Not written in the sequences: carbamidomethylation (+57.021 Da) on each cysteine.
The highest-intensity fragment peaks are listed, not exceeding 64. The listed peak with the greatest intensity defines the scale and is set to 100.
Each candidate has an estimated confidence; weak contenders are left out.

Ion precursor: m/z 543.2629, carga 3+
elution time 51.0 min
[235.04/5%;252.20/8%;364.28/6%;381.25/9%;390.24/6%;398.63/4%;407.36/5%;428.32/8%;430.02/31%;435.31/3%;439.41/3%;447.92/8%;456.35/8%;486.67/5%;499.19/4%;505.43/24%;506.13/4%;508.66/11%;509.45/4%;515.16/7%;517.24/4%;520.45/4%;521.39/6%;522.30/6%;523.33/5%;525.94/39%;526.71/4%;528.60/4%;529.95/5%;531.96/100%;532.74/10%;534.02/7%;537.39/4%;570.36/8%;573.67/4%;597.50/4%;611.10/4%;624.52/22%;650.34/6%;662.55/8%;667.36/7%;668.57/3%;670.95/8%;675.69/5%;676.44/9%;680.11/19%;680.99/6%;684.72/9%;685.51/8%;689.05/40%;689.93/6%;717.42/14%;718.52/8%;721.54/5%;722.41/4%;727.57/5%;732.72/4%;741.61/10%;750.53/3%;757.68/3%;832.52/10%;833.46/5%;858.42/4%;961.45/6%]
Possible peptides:
  NHETGKEDFYFIK - very high, 99%
Theoretical neutral mass: 1626.7678 Da
Bond coverage: 10 of 12
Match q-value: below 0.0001
Species: Staphylococcus aureus
Order not fixed by the main ion series: T4-K6
Ion assignments:
[235.04/5% ?;252.20/8% b2;364.28/6% ?;381.25/9% b3;390.24/6% ?;398.63/4% ?;407.36/5% y3;428.32/8% ?;430.02/31% ?;435.31/3% ?;439.41/3% ?;447.92/8% ?;456.35/8% b8^2;486.67/5% ?;499.19/4% ?;505.43/24% y12^3;506.13/4% ?;508.66/11% ?;509.45/4% ?;515.16/7% ?;517.24/4% ?;520.45/4% ?;521.39/6% ?;522.30/6% ?;523.33/5% ?;525.94/39% ?;526.71/4% ?;528.60/4% ?;529.95/5% b9^2;531.96/100% ?;532.74/10% ?;534.02/7% ?;537.39/4% ?;570.36/8% y4;573.67/4% ?;597.50/4% ?;611.10/4% ?;624.52/22% y10^2;650.34/6% ?;662.55/8% ?;667.36/7% b6;668.57/3% ?;670.95/8% ?;675.69/5% ?;676.44/9% ?;680.11/19% y11-H2O^2;680.99/6% ?;684.72/9% b11^2;685.51/8% ?;689.05/40% y11^2;689.93/6% ?;717.42/14% y5;718.52/8% y5+i;721.54/5% ?;722.41/4% ?;727.57/5% ?;732.72/4% ?;741.61/10% b12^2;750.53/3% ?;757.68/3% ?;832.52/10% y6;833.46/5% y6+i;858.42/4% ?;961.45/6% y7]

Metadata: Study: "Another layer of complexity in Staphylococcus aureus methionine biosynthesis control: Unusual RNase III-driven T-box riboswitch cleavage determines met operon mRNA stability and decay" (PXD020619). The sample was taken from Staphylococcus aureus subsp. aureus str. Newman. Experimental condition: strain: Newman; material: cells; medium: chemically defined medium without methionine; treatment: methionine addition after methionine deprivation; dose: 10 mM methionine; time: 240 min after methionine addition; method: Orbitrap Elite, label-free. Enzymatic digestion was performed using trypsin. The technique used to fragment the peptides was CID. MS2 resolution: low (0.5 m/z tolerance).